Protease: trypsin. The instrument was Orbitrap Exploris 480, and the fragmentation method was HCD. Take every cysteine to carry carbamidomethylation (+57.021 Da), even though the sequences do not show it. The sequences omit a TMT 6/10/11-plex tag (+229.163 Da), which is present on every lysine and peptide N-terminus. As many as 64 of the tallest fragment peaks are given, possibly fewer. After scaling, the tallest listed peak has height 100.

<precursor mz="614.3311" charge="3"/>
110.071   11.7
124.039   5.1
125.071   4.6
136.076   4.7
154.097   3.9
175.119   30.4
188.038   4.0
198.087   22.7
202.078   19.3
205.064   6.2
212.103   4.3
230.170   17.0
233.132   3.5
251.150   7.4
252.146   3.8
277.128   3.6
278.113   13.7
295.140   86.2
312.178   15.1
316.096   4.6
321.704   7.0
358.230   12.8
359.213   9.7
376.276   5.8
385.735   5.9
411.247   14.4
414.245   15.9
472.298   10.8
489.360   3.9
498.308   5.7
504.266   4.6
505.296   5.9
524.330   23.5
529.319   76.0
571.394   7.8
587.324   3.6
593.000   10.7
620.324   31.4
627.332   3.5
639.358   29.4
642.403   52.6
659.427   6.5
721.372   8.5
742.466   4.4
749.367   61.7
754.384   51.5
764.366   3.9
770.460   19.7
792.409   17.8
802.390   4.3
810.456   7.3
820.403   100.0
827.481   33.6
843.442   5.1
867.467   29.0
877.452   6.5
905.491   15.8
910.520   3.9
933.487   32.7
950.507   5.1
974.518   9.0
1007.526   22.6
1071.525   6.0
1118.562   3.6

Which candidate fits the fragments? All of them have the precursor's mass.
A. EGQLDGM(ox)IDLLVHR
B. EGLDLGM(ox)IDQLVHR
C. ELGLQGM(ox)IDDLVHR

Answer: C, ELGLQGM(ox)IDDLVHR.

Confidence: secure
Peak assignments:
110.07	Imm-H
175.12	y(1)
205.06	int(GM(ox))
230.17	whole tag
312.18	y(2)
359.21	b(1)
411.25	y(3)
472.30	b(2)
524.33	y(4)
529.32	b(3)
593.00	precursor-64^3
639.36	y(5)
642.40	b(4)
742.47	a(5)
754.38	y(6)
770.46	b(5)
810.46	b(6)-17
827.48	b(6)
867.47	y(7)
910.52	b(7)-64
950.51	y(8)-64
974.52	b(7)
1007.53	y(9)-64
1071.53	y(9)